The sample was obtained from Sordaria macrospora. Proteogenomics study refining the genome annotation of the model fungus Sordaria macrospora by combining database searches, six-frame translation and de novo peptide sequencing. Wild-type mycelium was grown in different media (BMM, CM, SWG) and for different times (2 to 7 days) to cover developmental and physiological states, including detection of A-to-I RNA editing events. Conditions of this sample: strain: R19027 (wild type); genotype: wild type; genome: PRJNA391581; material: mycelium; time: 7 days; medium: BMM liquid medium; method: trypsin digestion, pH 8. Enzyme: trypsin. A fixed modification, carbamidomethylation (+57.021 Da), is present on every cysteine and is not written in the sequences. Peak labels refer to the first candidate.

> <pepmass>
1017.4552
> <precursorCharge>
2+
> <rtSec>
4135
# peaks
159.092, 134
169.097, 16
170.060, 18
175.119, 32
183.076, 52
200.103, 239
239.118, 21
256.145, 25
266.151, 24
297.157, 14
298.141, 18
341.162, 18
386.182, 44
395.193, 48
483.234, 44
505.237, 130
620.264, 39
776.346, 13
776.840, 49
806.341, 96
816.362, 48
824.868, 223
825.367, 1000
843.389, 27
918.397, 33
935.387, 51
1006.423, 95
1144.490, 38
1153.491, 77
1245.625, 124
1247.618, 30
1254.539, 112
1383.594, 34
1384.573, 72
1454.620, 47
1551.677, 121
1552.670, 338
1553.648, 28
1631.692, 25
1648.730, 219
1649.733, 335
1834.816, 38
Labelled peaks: 159.092 W immonium, 169.097 internal PA, 175.119 y1, 183.076 b2-NH3, 200.103 b2, 266.151 internal PPA, 298.141 internal PAE, 386.182 b3, 395.193 internal PPAE, 483.234 b4, 505.237 y4, 620.264 y5, 776.346 y13^2+, 806.341 y6, 824.868 y14^2+, 935.387 y7, 1006.423 y8, 1153.491 y9, 1254.539 y10, 1383.594 y11, 1454.620 y12, 1551.677 y13, 1631.692 y14-NH3, 1648.730 y14, 1649.733 y14 isotope, 1834.816 y15
Peptide candidates:
- AQWPPAETFAEWDSNER (very high, 99%)
Formula: C91H124N24O30
Mass error: +2.1 ppm
Explained intensity: 55%
Cleavages seen: 13 of 16
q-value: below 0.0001
Taxon: Sordaria macrospora
Neutral mass: 2032.896 Da
Stretches of unproven order: A1-Q2, S14-E16